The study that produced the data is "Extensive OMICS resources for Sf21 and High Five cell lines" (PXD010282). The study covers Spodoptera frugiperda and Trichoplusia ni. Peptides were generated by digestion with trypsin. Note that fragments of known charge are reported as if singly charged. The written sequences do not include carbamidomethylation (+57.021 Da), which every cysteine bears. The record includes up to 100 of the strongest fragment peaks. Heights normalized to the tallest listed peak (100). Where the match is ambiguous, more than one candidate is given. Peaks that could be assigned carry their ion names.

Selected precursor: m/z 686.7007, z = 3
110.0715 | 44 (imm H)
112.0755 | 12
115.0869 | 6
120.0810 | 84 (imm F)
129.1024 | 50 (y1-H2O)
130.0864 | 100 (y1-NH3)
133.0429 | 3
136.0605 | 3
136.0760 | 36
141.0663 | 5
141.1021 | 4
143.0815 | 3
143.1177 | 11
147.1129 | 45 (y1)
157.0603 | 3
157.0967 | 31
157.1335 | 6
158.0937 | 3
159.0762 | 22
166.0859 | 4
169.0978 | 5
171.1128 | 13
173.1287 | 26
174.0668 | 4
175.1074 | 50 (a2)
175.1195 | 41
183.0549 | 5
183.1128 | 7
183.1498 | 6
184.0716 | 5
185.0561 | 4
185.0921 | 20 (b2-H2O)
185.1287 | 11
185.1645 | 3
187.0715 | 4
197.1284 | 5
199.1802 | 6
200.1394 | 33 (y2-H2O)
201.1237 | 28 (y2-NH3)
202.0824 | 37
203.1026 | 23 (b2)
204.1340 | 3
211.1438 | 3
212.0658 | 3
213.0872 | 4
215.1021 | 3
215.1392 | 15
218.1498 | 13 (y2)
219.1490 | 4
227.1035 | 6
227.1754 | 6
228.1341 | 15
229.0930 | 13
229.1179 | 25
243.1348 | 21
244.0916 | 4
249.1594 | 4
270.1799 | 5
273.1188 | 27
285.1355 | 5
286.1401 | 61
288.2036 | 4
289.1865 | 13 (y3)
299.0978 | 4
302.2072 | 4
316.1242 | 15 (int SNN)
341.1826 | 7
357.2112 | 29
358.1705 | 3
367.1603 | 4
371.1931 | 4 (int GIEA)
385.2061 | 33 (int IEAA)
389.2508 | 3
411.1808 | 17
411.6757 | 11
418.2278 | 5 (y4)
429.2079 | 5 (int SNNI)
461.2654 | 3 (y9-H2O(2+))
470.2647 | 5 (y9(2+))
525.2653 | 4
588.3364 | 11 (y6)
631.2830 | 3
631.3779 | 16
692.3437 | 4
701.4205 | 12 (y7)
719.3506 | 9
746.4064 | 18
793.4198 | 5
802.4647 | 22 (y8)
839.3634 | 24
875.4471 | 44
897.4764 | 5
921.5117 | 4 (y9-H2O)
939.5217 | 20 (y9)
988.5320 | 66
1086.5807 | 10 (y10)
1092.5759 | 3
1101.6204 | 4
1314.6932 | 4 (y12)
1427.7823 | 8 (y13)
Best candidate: TTSNNILEVFHTLGIEAAK (almost certain, 99%)
Modified residues: none; Precursor error: +0.5 ppm; Bonds covered: 12 of 18; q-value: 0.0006; From protein: DNA-directed RNA polymerase subunit (LOC118275698, A0A9R0DDX0); Location: 1242-1260; Organism: Spodoptera frugiperda; Neutral mass: 2057.080 Da; Stretches of unproven order: S3-I6, E8-V9, G14-I15